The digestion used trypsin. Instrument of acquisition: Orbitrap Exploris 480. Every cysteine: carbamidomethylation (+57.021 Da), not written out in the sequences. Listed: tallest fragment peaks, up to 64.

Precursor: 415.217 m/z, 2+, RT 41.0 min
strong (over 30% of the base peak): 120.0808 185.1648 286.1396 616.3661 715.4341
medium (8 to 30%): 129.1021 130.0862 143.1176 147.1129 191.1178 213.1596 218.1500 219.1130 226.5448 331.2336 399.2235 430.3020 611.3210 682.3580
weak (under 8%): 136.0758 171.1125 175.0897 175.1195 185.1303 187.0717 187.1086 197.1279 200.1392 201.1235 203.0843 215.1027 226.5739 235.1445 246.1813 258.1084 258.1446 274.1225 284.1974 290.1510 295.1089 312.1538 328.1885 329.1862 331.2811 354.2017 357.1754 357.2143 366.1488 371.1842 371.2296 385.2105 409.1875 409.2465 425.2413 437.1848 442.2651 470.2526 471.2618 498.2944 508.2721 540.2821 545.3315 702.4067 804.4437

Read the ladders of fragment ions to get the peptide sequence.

Taking the precursor at m/z 415.217 with its charge of 2+, we get a neutral mass of 828.419 Da.

Starting from water plus a proton (19.018), the y series reads from the C-terminus:
y1 147.1129: +128.0951 = K
y2 246.1813: +99.0684 = V
y3 409.2465: +163.0652 = Y
y4 540.2821: +131.0356 = M
y5 611.3210: +71.0389 = A
y6 682.3580: +71.0370 = A
Whole peptide (MH+) minus the last y ion: 147.07 = F

b series | from N-terminus | start H+ (1.007):
b2 219.1130: +218.1057 = tentatively A + F, order unknown
b3 290.1510: +71.0380 = A

The assignment is FAAMYVK, and calculation gives its mass as 828.420 Da.

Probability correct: 99%
Fragment assignments: 120.0808 (immonium F), 129.1021 (y1-18), 130.0862 (y1-17), 136.0758 (immonium Y), 147.1129 (y1), 191.1178 (a2), 219.1130 (b2), 246.1813 (y2), 274.1225 (internal-AAM), 290.1510 (b3), 366.1488 (internal-AMY), 409.2465 (y3), 437.1848 (internal-AAMY), 540.2821 (y4), 611.3210 (y5), 682.3580 (y6)
Apparently also in the isolation window: IVADVLAK (2+, m/z 414.76): 213.1596 (b2), 218.1500 (y2), 284.1974 (b3), 331.2336 (y3), 399.2235 (b4), 430.3020 (y4), 498.2944 (b5), 545.3315 (y5), 616.3661 (y6), 715.4341 (y7)